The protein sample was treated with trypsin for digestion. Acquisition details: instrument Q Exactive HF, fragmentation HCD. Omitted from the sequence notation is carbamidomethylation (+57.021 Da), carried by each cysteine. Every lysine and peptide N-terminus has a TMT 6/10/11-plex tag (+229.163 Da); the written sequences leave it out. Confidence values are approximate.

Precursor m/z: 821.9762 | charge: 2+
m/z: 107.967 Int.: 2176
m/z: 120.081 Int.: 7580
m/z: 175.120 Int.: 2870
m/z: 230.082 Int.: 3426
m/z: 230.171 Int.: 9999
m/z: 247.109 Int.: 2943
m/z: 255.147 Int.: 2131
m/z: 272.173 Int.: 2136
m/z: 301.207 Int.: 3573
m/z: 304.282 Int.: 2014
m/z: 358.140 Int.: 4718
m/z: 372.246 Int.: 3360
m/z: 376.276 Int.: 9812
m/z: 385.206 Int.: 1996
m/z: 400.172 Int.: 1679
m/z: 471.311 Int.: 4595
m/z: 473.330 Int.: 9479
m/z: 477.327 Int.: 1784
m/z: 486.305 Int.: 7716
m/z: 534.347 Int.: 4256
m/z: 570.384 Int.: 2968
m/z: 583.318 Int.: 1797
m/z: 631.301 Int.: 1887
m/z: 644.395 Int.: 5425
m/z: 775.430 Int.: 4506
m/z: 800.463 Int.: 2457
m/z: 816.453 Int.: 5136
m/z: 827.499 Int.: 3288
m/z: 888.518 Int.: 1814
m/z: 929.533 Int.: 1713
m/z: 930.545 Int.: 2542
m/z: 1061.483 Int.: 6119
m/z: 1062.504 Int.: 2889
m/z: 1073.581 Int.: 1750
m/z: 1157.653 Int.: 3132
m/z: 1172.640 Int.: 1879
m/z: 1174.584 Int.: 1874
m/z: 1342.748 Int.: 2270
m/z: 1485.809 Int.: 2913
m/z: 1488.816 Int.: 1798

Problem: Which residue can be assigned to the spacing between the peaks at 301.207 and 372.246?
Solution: The residue mass of alanine (A) is 71.037, which matches the gap of 71.039.

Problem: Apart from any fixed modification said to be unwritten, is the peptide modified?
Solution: No, nothing to report.

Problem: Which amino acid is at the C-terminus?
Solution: R = arginine.

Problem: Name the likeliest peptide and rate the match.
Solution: AAVVMDLIDLTPR
Probability correct: 99%
Competing matches: -

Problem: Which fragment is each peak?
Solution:
* 230.171 = tag ion
* 486.305 = y4
* 816.453 = b6
* 471.311 = b3
* 301.207 = b1
* 372.246 = b2
* 827.499 = y7
* 1157.653 = b9
* 570.384 = b4
* 175.120 = y1
* 1342.748 = y12
* 272.173 = y2
* 255.147 = y2-NH3
* 1172.640 = y10
* 583.318 = y5-H2O
* 1073.581 = y9
* 929.533 = b7

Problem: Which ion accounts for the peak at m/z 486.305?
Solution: What appears at m/z 486.305 is y4, namely the last 4 residues (LTPR), charge 1+.

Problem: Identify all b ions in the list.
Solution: b1, b2, b3, b4, b6, b7 and b9.